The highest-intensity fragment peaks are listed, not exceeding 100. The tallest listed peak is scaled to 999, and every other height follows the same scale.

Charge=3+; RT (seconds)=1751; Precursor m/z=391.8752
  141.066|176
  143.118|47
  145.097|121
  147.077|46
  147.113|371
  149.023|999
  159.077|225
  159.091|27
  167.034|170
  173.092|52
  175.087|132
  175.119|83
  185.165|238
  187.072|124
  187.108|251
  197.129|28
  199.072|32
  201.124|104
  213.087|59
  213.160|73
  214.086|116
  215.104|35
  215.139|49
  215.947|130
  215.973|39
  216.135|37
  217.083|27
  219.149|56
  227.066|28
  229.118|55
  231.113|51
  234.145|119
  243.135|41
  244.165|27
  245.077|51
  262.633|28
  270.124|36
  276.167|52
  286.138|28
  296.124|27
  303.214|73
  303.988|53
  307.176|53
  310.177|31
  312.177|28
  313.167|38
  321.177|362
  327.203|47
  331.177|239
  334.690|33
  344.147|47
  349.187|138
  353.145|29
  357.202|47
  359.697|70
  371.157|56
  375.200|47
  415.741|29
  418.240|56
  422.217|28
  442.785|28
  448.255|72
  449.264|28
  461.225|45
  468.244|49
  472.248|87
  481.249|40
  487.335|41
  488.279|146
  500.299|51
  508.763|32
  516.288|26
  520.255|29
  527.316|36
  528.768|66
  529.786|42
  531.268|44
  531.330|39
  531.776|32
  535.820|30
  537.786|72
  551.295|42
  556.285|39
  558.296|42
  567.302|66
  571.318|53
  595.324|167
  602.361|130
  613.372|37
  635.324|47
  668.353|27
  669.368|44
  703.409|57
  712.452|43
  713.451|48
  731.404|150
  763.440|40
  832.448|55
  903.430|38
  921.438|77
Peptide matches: {"VEDVEALDRK": "good"}
Modifications: none | Formula: C49H84N14O19 | Calculated mass: 1172.6037 Da | Error: +0.0 ppm | Share of listed intensity explained: 14% | Bonds covered: 8 of 9 | Species: Bos taurus | Order taken from the database: V1-E2
Matched peaks: y1 147.113, y2 303.214, y3 418.240, y4 531.330, y5 602.361, y6 731.404, y7²⁺ 415.741, b2 229.118, b3 344.147, y6-H2O²⁺ 357.202, y9-H2O²⁺ 528.768, a2 201.124

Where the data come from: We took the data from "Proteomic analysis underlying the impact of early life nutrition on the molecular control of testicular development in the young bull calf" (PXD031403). This sample is of Bos taurus origin. Conditions of this sample: material: testes parenchyma. Digest: trypsin. Mass spectrometer Q Exactive, fragmentation HCD.